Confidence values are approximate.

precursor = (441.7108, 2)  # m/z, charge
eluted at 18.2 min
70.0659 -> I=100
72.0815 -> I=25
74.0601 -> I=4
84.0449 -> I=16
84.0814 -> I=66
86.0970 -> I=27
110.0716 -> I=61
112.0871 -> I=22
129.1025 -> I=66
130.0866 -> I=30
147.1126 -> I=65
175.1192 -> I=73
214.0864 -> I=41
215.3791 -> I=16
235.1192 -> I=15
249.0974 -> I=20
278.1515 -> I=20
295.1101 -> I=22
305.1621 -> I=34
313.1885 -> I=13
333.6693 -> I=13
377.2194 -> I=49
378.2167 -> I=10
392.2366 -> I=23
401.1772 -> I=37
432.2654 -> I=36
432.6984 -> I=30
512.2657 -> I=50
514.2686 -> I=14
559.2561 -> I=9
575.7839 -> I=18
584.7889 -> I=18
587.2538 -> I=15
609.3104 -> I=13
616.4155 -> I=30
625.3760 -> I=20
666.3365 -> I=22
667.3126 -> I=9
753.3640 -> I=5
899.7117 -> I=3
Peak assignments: imm(P) at 70.0659, imm(E-H2O) at 84.0449, imm(K-NH3) at 84.0814, imm(H) at 110.0716, y1-H2O at 129.1025, y1-NH3 at 130.0866, y1 at 147.1126, y2 at 278.1515, y5^2 at 305.1621, y6^2 at 333.6693, precursor-H2O^2 at 432.6984, y4 at 512.2657, b6-H2O at 587.2538, y5 at 609.3104, y6 at 666.3365, y7 at 753.3640
Match: ESGPPHMK
ID confidence: 99%
Mass error: +0.6 ppm
Cleavages seen: 6 of 7
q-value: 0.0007
Neutral mass: 881.407 Da
Residues the ladder does not order: P5-H6

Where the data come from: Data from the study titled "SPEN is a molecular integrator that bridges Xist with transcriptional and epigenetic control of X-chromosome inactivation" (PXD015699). Species of origin: Mus musculus. Experimental condition: material: nuclear extract; extract: GFP-trap immunoprecipitate. Proteins were digested with trypsin. Run on Q Exactive HF-X, fragmented with HCD.